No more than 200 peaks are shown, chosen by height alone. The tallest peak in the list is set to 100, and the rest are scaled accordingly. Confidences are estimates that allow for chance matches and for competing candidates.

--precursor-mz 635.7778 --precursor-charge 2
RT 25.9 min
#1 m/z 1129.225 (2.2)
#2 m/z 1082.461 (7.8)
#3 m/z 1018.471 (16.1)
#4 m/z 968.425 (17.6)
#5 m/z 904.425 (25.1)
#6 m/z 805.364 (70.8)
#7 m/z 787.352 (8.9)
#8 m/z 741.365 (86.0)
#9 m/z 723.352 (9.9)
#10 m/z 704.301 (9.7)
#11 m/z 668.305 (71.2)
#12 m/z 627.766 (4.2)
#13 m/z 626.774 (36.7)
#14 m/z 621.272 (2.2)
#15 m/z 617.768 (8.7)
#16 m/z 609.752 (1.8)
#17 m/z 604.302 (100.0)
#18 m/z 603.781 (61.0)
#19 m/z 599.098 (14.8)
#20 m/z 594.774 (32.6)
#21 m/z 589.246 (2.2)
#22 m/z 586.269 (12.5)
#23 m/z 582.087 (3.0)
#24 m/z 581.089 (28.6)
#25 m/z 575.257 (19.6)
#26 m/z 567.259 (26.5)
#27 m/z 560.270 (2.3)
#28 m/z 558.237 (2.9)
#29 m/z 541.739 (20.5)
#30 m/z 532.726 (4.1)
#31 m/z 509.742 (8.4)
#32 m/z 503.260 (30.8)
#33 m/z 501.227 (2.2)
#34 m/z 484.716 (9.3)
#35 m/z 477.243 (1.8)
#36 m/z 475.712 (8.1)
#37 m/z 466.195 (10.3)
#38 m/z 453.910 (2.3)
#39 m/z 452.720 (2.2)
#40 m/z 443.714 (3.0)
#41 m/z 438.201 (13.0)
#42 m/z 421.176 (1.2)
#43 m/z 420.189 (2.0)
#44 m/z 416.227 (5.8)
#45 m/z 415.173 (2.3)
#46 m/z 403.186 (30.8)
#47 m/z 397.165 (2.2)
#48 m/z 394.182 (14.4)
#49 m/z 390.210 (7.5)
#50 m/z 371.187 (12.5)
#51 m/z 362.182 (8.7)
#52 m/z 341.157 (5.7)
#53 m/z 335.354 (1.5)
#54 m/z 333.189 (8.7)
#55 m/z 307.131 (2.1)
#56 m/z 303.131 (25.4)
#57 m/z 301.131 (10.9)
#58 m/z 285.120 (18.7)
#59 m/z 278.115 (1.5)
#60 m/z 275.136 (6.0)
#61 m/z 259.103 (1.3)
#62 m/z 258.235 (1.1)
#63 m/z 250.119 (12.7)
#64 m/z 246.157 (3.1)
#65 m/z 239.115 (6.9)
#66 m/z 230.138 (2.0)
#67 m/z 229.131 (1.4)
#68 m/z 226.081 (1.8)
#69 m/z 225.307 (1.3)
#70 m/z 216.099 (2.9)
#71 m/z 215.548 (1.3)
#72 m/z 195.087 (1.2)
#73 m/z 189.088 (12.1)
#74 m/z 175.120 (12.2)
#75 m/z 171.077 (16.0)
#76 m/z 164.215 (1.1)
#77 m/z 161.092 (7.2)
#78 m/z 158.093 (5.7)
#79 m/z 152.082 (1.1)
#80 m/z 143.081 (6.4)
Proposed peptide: STNYHTSM[+15.9949]SAR
Reliability: 99%
Next best: none in contention
Modifications: oxidation on M8 | Theoretical neutral mass: 1269.5408 Da | Precursor error: +0.2 ppm | Explained intensity: 80% | Cleavages seen: 8 of 10 | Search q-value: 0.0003 | Observed mass: 1269.541 Da | Order not fixed by the main ion series: S1-T2, S7-M8
Ion assignments:
175.12  y1 +R
246.16  y2 +A
333.19  y3 +S
567.26  y5 +SM[+15.9949]
668.31  y6 +T
805.36  y7 +H
403.19  y7²⁺
968.43  y8 +Y
484.72  y8²⁺
1082.46  y9 +N
541.74  y9²⁺
189.09  b2 +ST
303.13  b3 +N
466.20  b4 +Y
704.30  b6 +HT
158.09  y1-NH3
229.13  y2-NH3
416.23  y4-CH4SO
503.26  y5-CH4SO
604.30  y6-CH4SO
741.37  y7-CH4SO
787.35  y7-H2O
371.19  y7-CH4SO²⁺
394.18  y7-H2O²⁺
904.43  y8-CH4SO
452.72  y8-CH4SO²⁺
475.71  y8-H2O²⁺
1018.47  y9-CH4SO
509.74  y9-CH4SO²⁺
171.08  b2-H2O
285.12  b3-H2O
161.09  a2
275.14  a3
438.20  a4
603.78  precursor-CH4SO²⁺
626.77  precursor-H2O²⁺
216.10  internal-TN
239.12  internal-HT
250.12  internal-NY-CO
278.12  internal-NY
301.13  internal-YH
415.17  internal-NYH

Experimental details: organism=Arabidopsis thaliana. GSrhino tag affinity purification on IgG magnetic beads from total protein extracts (some with DSP cross-linking or digitonin, or TAP), on-bead or in-solution Trypsin/Lys-C digestion, label-free LC-MS/MS on LTQ Orbitrap Velos or Q Exactive. Proteins were cut into peptides with trypsin.